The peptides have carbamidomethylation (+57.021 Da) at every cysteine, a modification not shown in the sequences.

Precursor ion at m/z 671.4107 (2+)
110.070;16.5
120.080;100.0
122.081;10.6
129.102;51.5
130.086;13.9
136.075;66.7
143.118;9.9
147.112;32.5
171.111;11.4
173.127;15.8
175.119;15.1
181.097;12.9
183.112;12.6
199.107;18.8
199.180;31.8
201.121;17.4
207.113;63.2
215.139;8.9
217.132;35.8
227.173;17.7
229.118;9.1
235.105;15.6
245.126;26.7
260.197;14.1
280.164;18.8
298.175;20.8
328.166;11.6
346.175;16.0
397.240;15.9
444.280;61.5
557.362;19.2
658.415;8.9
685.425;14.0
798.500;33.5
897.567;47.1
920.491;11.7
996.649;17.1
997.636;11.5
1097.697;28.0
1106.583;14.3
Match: FPTVVLQLPSLK (very strong, 99%)
Modifications: none | Calculated mass: 1340.8068 Da | Precursor mass error: +0.1 ppm | Bonds covered: 9 of 11 | Observed mass: 1340.807 Da | Stretches of unproven order: F1-P2, P9-S10
Annotation:
110.070;16.5 <unassigned>
120.080;100.0 <F immonium>
122.081;10.6 <unassigned>
129.102;51.5 <y1-H2O>
130.086;13.9 <y1-NH3>
136.075;66.7 <unassigned>
143.118;9.9 <unassigned>
147.112;32.5 <y1>
171.111;11.4 <internal PT-CO>
173.127;15.8 <internal TV-CO>
175.119;15.1 <unassigned>
181.097;12.9 <internal PT-H2O>
183.112;12.6 <internal TV-H2O>
199.107;18.8 <internal PT>
199.180;31.8 <unassigned>
201.121;17.4 <internal TV>
207.113;63.2 <unassigned>
215.139;8.9 <unassigned>
217.132;35.8 <a2>
227.173;17.7 <unassigned>
229.118;9.1 <unassigned>
235.105;15.6 <unassigned>
245.126;26.7 <b2>
260.197;14.1 <y2>
280.164;18.8 <internal PTV-H2O>
298.175;20.8 <internal PTV>
328.166;11.6 <b3-H2O>
346.175;16.0 <b3>
397.240;15.9 <unassigned>
444.280;61.5 <y4>
557.362;19.2 <y5>
658.415;8.9 <unassigned>
685.425;14.0 <y6>
798.500;33.5 <y7>
897.567;47.1 <y8>
920.491;11.7 <unassigned>
996.649;17.1 <y9>
997.636;11.5 <unassigned>
1097.697;28.0 <y10>
1106.583;14.3 <unassigned>

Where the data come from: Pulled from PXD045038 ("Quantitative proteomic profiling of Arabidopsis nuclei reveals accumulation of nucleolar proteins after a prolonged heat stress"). The origin of the sample is Arabidopsis thaliana. Sample conditions: strain: Col-0; material: seedling nuclei; time: 15-day-old seedlings; medium: MS medium with 1% sucrose; extract: nuclear protein extract. Digestion was done with trypsin. Instrument used: Q Exactive Plus.